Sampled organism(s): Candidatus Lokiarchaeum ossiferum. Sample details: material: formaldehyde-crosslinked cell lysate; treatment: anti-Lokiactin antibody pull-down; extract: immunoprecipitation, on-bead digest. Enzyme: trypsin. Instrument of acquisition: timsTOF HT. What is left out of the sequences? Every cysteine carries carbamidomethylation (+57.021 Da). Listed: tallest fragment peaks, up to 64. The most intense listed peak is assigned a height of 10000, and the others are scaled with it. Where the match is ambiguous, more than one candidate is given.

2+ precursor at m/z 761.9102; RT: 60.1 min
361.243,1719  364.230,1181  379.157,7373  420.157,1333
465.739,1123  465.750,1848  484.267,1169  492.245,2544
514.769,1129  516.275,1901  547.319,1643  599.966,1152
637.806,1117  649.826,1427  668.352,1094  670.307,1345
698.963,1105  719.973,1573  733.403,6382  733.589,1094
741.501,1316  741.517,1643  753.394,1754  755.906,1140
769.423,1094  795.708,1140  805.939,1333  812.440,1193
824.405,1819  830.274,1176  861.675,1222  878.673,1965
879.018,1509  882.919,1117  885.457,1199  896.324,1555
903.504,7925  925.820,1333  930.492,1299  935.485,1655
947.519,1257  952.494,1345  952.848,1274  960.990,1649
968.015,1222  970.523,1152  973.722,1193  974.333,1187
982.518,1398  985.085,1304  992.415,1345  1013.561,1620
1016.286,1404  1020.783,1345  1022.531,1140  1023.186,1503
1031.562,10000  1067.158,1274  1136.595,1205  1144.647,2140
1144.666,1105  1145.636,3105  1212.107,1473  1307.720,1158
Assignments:
y(3)+ +TLK	361.243
y(4)+ +W	547.319
y(5)+ +W	733.403
y(7)+ +GI	903.504
y(8)+ +Q	1031.562
y(8)++	516.275
y(9)+ +I	1144.647
y(10)+ +Y	1307.720
b(3)+ +NTY	379.157
b(4)+ +I	492.245
y(8)-H2O+	1013.561
parent-NH3++	753.394
Possible peptides:
#1 NTYIQGIWWTLK - 99%
Precursor error: +5.1 ppm; Explained intensity: 40%; Bond coverage: 7 of 11; Protein: Isoleucine--tRNA ligase (NEF87_004628, A0ABY6HXU0); Protein positions: 152-163; Order taken from the database: N1-T2, G6-I7, T10-K12